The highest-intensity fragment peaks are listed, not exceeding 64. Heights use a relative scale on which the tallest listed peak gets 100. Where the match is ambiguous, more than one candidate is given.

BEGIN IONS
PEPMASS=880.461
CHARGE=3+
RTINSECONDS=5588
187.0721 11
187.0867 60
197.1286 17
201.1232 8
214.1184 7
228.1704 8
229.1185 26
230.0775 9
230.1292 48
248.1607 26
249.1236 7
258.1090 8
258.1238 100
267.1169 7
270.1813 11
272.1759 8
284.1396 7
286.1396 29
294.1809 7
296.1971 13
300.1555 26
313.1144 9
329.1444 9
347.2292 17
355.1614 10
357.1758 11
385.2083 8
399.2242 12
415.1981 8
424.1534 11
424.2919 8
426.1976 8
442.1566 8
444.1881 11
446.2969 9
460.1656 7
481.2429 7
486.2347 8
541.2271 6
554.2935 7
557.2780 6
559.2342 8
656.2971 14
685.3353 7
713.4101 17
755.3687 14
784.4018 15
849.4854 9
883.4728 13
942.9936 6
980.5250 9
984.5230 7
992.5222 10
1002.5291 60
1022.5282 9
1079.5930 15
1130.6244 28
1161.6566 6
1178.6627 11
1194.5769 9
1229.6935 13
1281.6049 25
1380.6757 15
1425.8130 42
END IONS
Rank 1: AWIDAVVNDTEPVVKPEQAMVVTK
Assignment confidence: very strong
Could also be: n/a
Modified residues: none
Explained intensity: 65%
Backbone bonds with an ion: 12 of 23
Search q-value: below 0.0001
Precursor neutral mass: 2638.361 Da
Order not fixed by the main ion series: A1-W2, I3-D4, N8-E11, P12-V13, P16-M20, T23-K24
What each peak is: {"248.1607": "y_2", "347.2292": "y_3", "446.2969": "y_4", "1002.5291": "y_9", "1130.6244": "y_10", "1229.6935": "y_11", "1425.8130": "y_13", "713.4101": "y_13++", "942.9936": "y_17++", "992.5222": "y_18++", "258.1238": "b_2", "486.2347": "b_4", "557.2780": "b_5", "984.5230": "y_9-H2O", "230.1292": "a_2", "187.0721": "internal-DA", "197.1286": "internal-PV", "201.1232": "internal-VT", "214.1184": "internal-VN", "228.1704": "internal-VK", "229.1185": "internal-ID", "230.0775": "internal-ND", "258.1090": "internal-EQ", "270.1813": "internal-AVV", "286.1396": "internal-DAV", "296.1971": "internal-PVV", "300.1555": "internal-IDA", "329.1444": "internal-VND", "355.1614": "internal-PEQ", "385.2083": "internal-DAVV", "399.2242": "internal-IDAV", "415.1981": "internal-WID", "424.2919": "internal-PVVK", "426.1976": "internal-PEQA", "460.1656": "internal-NDTE"}

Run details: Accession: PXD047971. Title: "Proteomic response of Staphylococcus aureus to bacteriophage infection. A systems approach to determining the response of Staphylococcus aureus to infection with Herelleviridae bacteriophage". organism=Staphylococcus aureus. Recorded for this sample: strain: SA191REV (sequence type 239); material: cells; medium: LB. The proteins underwent trypsin digestion. Source instrument: Q Exactive HF.